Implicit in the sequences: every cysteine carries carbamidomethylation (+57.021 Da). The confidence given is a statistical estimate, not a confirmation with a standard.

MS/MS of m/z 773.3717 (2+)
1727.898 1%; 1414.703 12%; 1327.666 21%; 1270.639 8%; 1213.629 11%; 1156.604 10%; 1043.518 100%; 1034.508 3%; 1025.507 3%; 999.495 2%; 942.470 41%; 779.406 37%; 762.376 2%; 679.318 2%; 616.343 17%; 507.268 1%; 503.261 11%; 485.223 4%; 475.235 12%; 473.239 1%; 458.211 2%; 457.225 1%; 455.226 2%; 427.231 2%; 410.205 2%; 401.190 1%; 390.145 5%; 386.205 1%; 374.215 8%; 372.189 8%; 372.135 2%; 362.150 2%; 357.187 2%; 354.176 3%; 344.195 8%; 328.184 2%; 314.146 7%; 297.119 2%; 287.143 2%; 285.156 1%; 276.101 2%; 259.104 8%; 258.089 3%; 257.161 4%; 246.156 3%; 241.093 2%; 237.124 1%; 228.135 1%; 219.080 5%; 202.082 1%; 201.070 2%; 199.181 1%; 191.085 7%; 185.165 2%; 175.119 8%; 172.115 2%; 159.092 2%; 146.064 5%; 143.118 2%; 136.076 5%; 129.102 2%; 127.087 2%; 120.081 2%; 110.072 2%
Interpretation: MSGGGITYYLEQAR (confidence 99%)
Precursor error: -0.3 ppm
Intensity explained: 78%
Backbone bonds with an ion: 13 of 13
Peak assignments: y1 +R at 175.119; y2 +A at 246.156; y3 +Q at 374.215; y4 +E at 503.261; y5 +L at 616.343; y6 +Y at 779.406; y7 +Y at 942.470; y8 +T at 1043.518; y9 +I at 1156.604; y10 +G at 1213.629; y11 +G at 1270.639; y12 +G at 1327.666; y13 +S at 1414.703; b2 +MS at 219.080; b3 +G at 276.101; b5 +GG at 390.145; y3-NH3 at 357.187; y6-NH3 at 762.376; y8-H2O at 1025.507; b2-H2O at 201.070; b3-H2O at 258.089; b5-H2O at 372.135; b6-H2O at 485.223; a2 at 191.085; a5 at 362.150; internal SGG at 202.082; internal GGI at 228.135; internal SGGG at 259.104; internal GGGI at 285.156; imm(Y) at 136.076

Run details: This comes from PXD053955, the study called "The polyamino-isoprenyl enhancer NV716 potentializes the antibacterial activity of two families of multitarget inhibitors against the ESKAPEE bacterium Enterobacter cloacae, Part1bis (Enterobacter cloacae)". Origin (species): Enterobacter cloacae. The sample: strain: ATCC 23355; material: cell lysate; extract: streptavidin enrichment of click-labelled proteins. Protease: trypsin. The peptides were measured on Q Exactive Plus. The software merged each recognised isotope cluster into one peak at charge 1.